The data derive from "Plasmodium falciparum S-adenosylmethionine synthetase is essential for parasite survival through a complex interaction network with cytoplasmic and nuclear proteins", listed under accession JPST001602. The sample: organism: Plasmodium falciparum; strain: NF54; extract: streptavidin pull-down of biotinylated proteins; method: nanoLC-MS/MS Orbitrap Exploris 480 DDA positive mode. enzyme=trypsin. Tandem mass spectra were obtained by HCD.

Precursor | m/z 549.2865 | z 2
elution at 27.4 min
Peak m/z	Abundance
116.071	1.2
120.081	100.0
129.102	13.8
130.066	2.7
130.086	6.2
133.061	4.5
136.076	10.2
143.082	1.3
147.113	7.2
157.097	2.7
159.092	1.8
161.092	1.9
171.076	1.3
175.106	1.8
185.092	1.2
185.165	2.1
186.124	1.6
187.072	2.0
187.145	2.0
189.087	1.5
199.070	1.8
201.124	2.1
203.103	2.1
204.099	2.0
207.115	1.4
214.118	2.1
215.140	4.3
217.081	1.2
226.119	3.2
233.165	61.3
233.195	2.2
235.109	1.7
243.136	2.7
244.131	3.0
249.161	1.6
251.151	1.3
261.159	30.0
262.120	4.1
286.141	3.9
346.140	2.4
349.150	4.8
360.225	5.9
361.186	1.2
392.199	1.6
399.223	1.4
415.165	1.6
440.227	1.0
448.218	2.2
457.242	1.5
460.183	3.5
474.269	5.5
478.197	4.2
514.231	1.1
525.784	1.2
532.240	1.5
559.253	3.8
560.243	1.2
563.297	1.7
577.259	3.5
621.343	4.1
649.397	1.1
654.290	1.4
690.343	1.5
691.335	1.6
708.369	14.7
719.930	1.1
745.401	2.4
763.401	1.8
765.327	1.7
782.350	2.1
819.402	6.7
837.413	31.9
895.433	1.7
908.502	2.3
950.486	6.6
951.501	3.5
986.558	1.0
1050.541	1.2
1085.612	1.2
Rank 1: FLESFNVNK (99%)
PTMs: none
Precursor error: +2.9 ppm
Explained intensity: 76%
Backbone bonds with an ion: 8 of 8
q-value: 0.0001
Observed mass: 1096.558 Da
Order taken from the database: none
Peak labels: 147.113 is y1; 360.225 is y3; 474.269 is y4; 621.343 is y5; 708.369 is y6; 950.486 is y8; 261.159 is b2; 837.413 is b7; 129.102 is y1-H2O; 130.086 is y1-NH3; 244.131 is y2-NH3; 457.242 is y4-NH3; 691.335 is y6-NH3; 819.402 is b7-H2O; 233.165 is a2; 186.124 is internal NV-CO; 189.087 is internal ES-CO; 199.070 is internal ES-H2O; 207.115 is internal SF-CO; 214.118 is internal NV; 215.140 is internal LE-CO; 217.081 is internal ES; 235.109 is internal SF; 243.136 is internal LE; 262.120 is internal FN; 349.150 is internal SFN; 361.186 is internal FNV; 448.218 is internal SFNV; 478.197 is internal ESFN; 120.081 is F immonium